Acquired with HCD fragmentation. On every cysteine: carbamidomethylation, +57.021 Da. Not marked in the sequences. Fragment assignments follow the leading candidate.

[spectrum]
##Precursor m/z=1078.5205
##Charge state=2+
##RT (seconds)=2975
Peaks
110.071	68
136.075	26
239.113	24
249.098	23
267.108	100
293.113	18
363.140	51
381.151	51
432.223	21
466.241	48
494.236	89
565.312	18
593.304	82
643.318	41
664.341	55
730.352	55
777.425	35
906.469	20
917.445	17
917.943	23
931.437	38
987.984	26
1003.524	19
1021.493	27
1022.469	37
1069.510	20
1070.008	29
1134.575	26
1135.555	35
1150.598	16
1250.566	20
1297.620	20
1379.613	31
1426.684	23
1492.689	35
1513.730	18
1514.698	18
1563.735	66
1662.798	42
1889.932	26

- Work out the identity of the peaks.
  b2 267.11, b4 494.24, b5 593.30, imm. H 110.07, y13 1563.74, y6 730.35, b6 664.34, b3 381.15, b3-H2O 363.14, a4 466.24, y14 1662.80, y5 643.32, b16 2+ 931.44, y8 1022.47, y12 1492.69, b7 777.43, y11 1379.61, precursor-NH3 2+ 1070.01, b9 1021.49, b10 1134.58, imm. Y 136.08, y16 1889.93, b17 2+ 987.98, a2 239.11, b12 1426.68, b2-H2O 249.10, y3 432.22, y10 1250.57, b8 906.47, precursor-H2O 2+ 1069.51, a5 565.31, internal-YE 293.11, b13 1513.73

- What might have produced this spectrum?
  1. HENIVALEDIYESPNHLY 0.99

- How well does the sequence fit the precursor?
  Taking 1078.5184 as the calculated m/z, the error equals +2.0 ppm.

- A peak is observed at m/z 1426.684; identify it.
  m/z 1426.684 is due to b12, that is, the first 12 residues (HENIVALEDIYE), charge 1+.